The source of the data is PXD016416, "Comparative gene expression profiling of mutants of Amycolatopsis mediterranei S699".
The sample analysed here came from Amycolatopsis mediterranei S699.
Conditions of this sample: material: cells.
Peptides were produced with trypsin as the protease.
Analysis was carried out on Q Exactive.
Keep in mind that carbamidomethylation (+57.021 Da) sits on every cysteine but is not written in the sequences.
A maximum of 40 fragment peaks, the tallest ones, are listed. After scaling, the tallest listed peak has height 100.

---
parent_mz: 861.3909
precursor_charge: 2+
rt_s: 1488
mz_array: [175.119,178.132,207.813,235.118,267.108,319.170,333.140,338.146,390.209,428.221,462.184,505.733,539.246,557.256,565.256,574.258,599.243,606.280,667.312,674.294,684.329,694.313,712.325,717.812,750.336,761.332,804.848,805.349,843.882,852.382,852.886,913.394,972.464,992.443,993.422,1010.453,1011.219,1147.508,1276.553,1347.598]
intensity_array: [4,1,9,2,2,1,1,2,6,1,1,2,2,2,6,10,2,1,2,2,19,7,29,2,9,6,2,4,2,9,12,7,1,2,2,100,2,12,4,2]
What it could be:
1. LSSSAEHPYGSSEAGSR, 99%
Modified residues: none | Mass error: +1.2 ppm | Share of listed intensity explained: 90% | Cleavages seen: 13 of 16 | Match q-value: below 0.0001 | Species: Amycolatopsis mediterranei | Observed mass: 1720.767 Da | Residues whose order the peaks leave open: G10-S11, S12-E13, G15-S16
Labelled peaks: 1010.453: y10 | 712.325: b7 | 684.329: a7 | 852.886: precursor-NH3^2 | 1147.508: y11 | 574.258: y11^2 | 852.382: precursor-H2O^2 | 750.336: y8 | 913.394: y9 | 694.313: b7-H2O | 390.209: y4 | 565.256: y11-H2O^2 | 761.332: y15^2 | 1276.553: y12 | 175.119: y1 | 267.108: internal EH | 992.443: y10-H2O | 505.733: y10^2 | 235.118: internal HP | 804.848: y16^2 | 1347.598: y13 | 557.256: b6-H2O | 717.812: y14^2 | 674.294: y13^2 | 338.146: internal AEH | 993.422: y10-NH3 | 319.170: y3 | 606.280: y6 | 333.140: internal SSSA